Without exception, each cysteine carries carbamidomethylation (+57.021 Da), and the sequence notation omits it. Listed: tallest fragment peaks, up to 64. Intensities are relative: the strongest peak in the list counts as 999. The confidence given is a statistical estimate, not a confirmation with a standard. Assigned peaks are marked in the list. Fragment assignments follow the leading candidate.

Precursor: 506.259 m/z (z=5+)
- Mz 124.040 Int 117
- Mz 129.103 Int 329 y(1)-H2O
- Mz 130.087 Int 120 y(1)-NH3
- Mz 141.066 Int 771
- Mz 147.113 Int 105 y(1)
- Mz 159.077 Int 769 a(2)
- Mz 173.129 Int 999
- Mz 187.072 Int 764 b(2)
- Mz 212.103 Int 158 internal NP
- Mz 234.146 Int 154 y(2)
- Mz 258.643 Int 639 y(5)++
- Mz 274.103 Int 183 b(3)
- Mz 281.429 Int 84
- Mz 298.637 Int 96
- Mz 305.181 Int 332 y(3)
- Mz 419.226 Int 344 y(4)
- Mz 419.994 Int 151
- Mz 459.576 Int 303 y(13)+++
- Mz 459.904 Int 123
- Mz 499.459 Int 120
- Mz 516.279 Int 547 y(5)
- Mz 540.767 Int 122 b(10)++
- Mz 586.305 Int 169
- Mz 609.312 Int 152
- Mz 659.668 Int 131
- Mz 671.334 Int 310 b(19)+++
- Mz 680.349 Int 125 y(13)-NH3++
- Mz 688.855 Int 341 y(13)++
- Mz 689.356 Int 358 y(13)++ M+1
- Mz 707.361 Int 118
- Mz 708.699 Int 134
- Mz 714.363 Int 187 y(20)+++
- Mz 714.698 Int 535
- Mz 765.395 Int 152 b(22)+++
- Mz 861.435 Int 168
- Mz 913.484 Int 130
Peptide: GESLGIKHEEAPGHRPTTNPNASK - good
PTMs: none; Monoisotopic mass: 2526.2575 Da; Intensity explained: 61%; Backbone bonds with an ion: 10 of 23; From protein: Cysteine and glycine-rich protein 1 (CSRP1, P21291); Location: 85-108; Species: Homo sapiens; Precursor neutral mass: 2526.259 Da

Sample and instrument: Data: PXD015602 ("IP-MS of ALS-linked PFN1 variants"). The specimen is from Homo sapiens. Conditions of this sample: extract: immunoprecipitation of PFN1. The digestion used trypsin. Instrument used: Q Exactive. Fragmentation used: HCD.